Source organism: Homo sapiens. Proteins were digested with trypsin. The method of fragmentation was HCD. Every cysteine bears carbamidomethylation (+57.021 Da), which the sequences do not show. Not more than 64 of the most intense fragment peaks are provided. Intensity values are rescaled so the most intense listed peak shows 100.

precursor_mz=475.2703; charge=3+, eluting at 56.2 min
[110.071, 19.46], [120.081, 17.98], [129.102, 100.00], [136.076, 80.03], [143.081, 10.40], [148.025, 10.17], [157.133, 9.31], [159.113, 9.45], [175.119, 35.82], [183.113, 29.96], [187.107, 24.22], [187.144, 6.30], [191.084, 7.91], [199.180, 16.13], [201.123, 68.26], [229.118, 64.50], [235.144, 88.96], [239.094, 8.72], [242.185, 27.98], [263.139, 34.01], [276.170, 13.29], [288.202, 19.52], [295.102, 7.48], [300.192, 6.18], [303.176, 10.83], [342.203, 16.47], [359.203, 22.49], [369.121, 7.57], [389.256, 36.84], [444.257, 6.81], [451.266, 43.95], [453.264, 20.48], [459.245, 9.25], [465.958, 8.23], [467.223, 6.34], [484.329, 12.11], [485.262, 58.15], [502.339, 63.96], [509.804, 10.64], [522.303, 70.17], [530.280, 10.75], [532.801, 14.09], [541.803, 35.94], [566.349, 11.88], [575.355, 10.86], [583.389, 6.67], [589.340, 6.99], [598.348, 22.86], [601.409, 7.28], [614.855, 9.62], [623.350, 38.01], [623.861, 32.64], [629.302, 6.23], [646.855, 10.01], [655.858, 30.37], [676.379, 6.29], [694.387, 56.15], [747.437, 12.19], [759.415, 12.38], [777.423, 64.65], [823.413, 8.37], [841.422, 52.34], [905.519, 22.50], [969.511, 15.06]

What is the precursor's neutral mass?
(m/z − 1.00728) × 3 = 1422.789 Da.

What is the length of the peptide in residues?
The peptide has 12 residues.

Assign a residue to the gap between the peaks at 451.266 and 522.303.
The spacing comes out at 71.037. That corresponds to alanine (A), residue mass 71.037.

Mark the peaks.
y1 +R (175.119); y2 +I (288.202); y3 +Y (451.266); y4 +A (522.303); y5 +T (623.350); y6 +A (694.387); y7 +M[Oxidation] (841.422); y8 +K (969.511); y8^2 (485.262); y9^2 +L (541.803); y10^2 +I (598.348); y11^2 +D (655.858); b2 +LD (229.118); b3 +I (342.203); y5-H2O^2 (303.176); y6-H2O (676.379); y7-CH4SO (777.423); y7-H2O (823.413); y8-CH4SO (905.519); y8-CH4SO^2 (453.264); y9-CH4SO^2 (509.804); y9-H2O^2 (532.801); y10-H2O^2 (589.340); y11-CH4SO^2 (623.861); y11-H2O^2 (646.855); b5-NH3 (566.349); a2 (201.123); internal LK (242.185); Y immonium (136.076)

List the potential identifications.
LDILKM[Oxidation]ATAYIR
Conf.: almost certain, 99%